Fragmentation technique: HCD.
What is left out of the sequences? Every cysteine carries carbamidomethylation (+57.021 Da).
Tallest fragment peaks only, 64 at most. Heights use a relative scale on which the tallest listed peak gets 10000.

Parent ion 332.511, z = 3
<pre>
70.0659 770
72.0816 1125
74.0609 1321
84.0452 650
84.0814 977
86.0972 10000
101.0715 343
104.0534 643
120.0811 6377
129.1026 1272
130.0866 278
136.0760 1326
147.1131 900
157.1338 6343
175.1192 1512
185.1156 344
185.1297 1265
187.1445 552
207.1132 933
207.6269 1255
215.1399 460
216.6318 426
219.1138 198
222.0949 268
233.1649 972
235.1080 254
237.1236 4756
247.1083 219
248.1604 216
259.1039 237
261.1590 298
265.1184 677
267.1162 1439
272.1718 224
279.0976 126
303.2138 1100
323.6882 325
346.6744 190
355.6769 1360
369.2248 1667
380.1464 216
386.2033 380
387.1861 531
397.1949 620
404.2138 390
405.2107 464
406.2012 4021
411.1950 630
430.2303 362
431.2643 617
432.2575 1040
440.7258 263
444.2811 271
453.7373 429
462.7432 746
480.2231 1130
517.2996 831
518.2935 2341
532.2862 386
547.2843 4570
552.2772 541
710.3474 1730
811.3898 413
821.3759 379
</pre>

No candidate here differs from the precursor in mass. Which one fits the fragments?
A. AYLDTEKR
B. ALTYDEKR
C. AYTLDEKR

Result: B, ALTYDEKR.

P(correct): 0.99
Fragment assignments:
m/z 74.0609: Imm-T
m/z 84.0452: Imm-E-H2O
m/z 84.0814: Imm-K-NH3
m/z 86.0972: Imm-L/I
m/z 136.0760: Imm-Y
m/z 157.1338: a2
m/z 175.1192: y1
m/z 185.1297: b2
m/z 187.1445: LT-CO internal
m/z 207.6269: y3-H2O^2+
m/z 215.1399: LT internal
m/z 216.6318: y3^2+
m/z 237.1236: TY-CO internal
m/z 247.1083: TY-H2O internal
m/z 265.1184: TY internal
m/z 279.0976: YD internal
m/z 303.2138: y2
m/z 346.6744: y5-H2O^2+
m/z 355.6769: y5^2+
m/z 380.1464: TYD internal
m/z 397.1949: y6-H2O^2+
m/z 406.2012: y6^2+
m/z 432.2575: y3
m/z 453.7373: y7-H2O^2+
m/z 462.7432: y7^2+
m/z 547.2843: y4
m/z 710.3474: y5
m/z 811.3898: y6